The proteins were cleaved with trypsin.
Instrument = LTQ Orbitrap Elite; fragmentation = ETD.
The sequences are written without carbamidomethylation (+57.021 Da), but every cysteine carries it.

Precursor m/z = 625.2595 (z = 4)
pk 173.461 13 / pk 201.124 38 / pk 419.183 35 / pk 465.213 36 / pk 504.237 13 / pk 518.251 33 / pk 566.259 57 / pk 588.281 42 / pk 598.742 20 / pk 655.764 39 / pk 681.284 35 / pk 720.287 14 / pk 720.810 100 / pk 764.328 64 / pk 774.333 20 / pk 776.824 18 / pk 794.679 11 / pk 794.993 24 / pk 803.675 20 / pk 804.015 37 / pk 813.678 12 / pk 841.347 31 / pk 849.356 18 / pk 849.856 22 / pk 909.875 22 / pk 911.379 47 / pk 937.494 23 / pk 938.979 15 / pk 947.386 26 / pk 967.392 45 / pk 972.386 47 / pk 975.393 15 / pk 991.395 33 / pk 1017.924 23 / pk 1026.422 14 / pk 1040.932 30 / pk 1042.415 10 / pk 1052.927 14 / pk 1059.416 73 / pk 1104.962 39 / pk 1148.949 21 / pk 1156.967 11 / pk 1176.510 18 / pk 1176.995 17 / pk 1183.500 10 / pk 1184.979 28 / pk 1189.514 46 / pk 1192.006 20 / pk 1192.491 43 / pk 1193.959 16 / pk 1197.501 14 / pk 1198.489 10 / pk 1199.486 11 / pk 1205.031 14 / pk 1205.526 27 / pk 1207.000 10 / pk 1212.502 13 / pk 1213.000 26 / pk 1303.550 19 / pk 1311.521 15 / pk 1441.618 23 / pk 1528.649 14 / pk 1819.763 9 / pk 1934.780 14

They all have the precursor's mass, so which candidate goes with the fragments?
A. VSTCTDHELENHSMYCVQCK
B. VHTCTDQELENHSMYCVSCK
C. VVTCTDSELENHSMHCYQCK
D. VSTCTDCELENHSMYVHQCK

A, sequence VSTCTDHELENHSMYCVQCK. How many c and z ions does each candidate match? 25 for A, 3 for B, 5 for C and 14 for D.

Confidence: 0.99
What each peak is:
419.183 → z(3)
465.213 → c(4)
518.251 → z(4)
566.259 → c(5)
598.742 → z(9)^2
655.764 → z(10)^2
681.284 → c(6)
720.287 → z(11)^2
720.810 → c(12)^2
764.328 → c(13)^2
776.824 → z(12)^2
841.347 → z(6)
909.875 → z(14)^2
911.379 → c(15)^2
947.386 → c(8)
967.392 → z(15)^2
972.386 → z(7)
991.395 → c(16)^2
1017.924 → z(16)^2
1040.932 → c(17)^2
1059.416 → z(8)
1104.962 → c(18)^2
1184.979 → c(19)^2
1189.514 → c(10)
1212.502 → y(9)
1303.550 → c(11)
1311.521 → z(10)+H
1819.763 → z(14)+H
1934.780 → z(15)+H